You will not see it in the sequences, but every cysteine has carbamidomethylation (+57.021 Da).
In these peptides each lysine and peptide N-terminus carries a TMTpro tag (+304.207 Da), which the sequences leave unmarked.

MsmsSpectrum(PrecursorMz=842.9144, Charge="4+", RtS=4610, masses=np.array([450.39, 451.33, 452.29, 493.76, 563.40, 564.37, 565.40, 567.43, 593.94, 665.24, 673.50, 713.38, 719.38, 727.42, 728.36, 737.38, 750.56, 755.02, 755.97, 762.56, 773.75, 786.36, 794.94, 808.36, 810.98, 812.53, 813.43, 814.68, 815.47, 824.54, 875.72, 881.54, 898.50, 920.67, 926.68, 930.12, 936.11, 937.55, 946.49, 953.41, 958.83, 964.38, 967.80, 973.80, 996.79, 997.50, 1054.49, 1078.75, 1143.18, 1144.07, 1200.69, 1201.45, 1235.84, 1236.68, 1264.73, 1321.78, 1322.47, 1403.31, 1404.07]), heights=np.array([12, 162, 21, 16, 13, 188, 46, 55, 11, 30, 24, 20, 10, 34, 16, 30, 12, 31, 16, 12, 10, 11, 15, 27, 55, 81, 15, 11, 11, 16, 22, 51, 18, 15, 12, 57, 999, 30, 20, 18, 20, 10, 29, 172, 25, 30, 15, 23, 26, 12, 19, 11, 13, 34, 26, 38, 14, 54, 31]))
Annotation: 451.33 = y1+ +K, 564.37 = y2+ +I, 727.42 = y3+ +Y, 567.43 = b7++, 673.50 = b9++ +PD, 755.02 = b10++ +Y, 812.53 = b11++ +D, 946.49 = b14++ +GPN, 1078.75 = b16++ +TY, 1143.18 = b17++ +E, 1264.73 = b20++ +DAG, 1321.78 = b21++ +N, 1403.31 = b22++ +Y, 936.11 = b22+++, 881.54 = y5-NH3+, 937.55 = b14-H2O++, 452.29 = y1+ 13C, 565.40 = y2+ 13C, 728.36 = y3+ 13C
Matches:
* AHLSICFPDYDGPNTYEDAGNYIK, very strong, 99%
Calculated monoisotopic mass: 3367.6316 Da
Mass error: -0.9 ppm
Matched intensity: 67%
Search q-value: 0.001
Protein match: Guanine nucleotide-binding protein G(t) subunit alpha-1 (GNAT1, P11488)
Protein positions: 277-300
Neutral mass: 3367.628 Da
Order not fixed by the main ion series: A1-F7, P8-D9, G12-N14, T15-Y16, D18-G20

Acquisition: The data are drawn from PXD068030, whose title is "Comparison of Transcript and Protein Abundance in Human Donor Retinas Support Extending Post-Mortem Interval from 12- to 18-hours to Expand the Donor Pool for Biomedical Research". Taxon: Homo sapiens. The sample: material: retina (macular punch inferior to fovea); mixed in multiplex: post-mortem interval 12 h and 18 h, 7 donors; fraction: high pH fraction 31% acetonitrile. The sample was digested using trypsin. Precursors were fragmented using CID; instrument: Orbitrap Eclipse. Expect fragment mass errors of up to 0.5 m/z.